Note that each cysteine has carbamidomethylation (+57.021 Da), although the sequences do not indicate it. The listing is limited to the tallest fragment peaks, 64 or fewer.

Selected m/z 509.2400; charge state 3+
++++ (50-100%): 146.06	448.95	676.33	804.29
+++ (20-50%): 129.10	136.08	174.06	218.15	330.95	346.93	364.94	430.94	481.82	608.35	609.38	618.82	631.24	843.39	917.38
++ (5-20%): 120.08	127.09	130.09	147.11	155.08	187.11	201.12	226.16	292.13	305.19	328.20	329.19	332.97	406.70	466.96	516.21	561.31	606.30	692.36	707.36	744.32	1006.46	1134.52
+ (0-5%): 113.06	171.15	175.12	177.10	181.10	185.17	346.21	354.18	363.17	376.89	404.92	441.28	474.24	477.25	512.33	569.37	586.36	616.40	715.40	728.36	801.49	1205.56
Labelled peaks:
* 147.11 = y1 +K
* 218.15 = y2 +A
* 346.21 = y3 +Q
* 608.35 = y5 +VY
* 561.31 = y9++
* 618.82 = y10++ +D
* 676.33 = y11++ +D
* 129.10 = y1-H2O
* 130.09 = y1-NH3
* 201.12 = y2-NH3
* 328.20 = y3-H2O
* 329.19 = y3-NH3
* 363.17 = int. YQA
* 516.21 = int. DDRE
* 136.08 = Y immonium
Putative peptide: (+43.01)-MDDREDLVYQAK [very strong, 99%]
Mods: carbamylation on the N-terminus
Error: +6.8 ppm
Bond coverage: 7 of 11
Protein: 14-3-3 protein epsilon (YWHAE, P62258)
Protein's organism: Homo sapiens
Precursor neutral mass: 1524.698 Da

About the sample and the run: The sample analysed here came from Homo sapiens. Digestion was done with trypsin. The fragmentation method was HCD.